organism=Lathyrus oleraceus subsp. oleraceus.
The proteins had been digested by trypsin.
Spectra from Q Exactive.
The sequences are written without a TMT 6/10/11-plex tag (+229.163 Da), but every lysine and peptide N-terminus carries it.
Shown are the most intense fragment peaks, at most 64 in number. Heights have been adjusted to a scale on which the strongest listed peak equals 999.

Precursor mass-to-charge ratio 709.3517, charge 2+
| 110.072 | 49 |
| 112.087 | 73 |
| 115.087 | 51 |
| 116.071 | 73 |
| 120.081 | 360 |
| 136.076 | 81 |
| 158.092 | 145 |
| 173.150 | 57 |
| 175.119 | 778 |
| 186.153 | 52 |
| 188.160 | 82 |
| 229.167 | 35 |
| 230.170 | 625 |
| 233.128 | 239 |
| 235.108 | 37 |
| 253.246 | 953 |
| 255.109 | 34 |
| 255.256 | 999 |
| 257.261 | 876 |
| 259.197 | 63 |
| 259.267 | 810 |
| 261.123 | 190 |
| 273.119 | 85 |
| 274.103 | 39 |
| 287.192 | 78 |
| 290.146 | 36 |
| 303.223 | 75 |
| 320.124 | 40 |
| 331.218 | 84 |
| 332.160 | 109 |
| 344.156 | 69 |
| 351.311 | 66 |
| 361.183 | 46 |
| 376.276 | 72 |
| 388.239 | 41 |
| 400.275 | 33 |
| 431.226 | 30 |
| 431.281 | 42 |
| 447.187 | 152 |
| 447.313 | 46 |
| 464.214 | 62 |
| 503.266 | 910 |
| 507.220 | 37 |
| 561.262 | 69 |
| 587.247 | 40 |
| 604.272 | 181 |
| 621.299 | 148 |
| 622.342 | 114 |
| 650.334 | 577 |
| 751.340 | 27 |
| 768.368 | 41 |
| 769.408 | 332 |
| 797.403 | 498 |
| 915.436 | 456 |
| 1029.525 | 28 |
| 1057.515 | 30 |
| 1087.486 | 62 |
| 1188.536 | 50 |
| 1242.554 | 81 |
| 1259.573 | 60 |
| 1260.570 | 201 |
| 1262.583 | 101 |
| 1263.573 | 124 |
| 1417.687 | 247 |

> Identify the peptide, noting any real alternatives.
TGDFFPYADR
Conf.: 0.99
Competing matches: none

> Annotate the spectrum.
175.119 → y1
290.146 → y2
361.183 → y3
621.299 → y5
768.368 → y6
915.436 → y7
1087.486 → y9
331.218 → b1
388.239 → b2
503.266 → b3
650.334 → b4
797.403 → b5
1057.515 → b7
158.092 → y1-NH3
273.119 → y2-NH3
344.156 → y3-NH3
507.220 → y4-NH3
604.272 → y5-NH3
751.340 → y6-NH3
303.223 → a1
622.342 → a4
769.408 → a5
1029.525 → a7
1417.687 → precursor
320.124 → internal-GDF
332.160 → internal-PYA
447.187 → internal-PYAD
112.087 → R-NH3 immonium
120.081 → F immonium
136.076 → Y immonium
230.170 → cleaved tag

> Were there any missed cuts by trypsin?
Count: 0.

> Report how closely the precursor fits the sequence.
The calculated m/z comes out at 709.3511, for an error of +0.8 ppm.